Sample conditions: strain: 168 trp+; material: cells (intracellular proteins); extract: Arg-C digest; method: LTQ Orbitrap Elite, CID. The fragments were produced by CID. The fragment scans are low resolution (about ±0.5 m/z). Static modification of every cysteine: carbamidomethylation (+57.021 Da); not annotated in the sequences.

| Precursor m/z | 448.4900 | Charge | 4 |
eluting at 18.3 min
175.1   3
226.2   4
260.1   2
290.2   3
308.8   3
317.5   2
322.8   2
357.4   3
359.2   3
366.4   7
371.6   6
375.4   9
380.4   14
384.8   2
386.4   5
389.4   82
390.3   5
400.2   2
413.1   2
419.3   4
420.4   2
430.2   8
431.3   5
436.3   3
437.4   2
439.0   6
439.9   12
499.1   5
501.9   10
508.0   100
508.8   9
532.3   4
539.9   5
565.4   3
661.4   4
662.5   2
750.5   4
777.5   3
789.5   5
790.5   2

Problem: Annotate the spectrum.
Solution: y1+ +R 175.1 | y2+ +D 290.2 | y3+ +E 419.3 | y5+ +EI 661.4 | y6+ +Q 789.5 | y8++ +PK 508.0 | y9++ +D 565.4 | b7+ 777.5 | b7++ 389.4 | b9++ +PK 501.9 | b7-H2O++ 380.4 | y6+ isotope 790.5

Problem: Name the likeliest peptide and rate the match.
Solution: HVKPSIDPKQEIEDR
Est. probability: 99%
Could also be: none found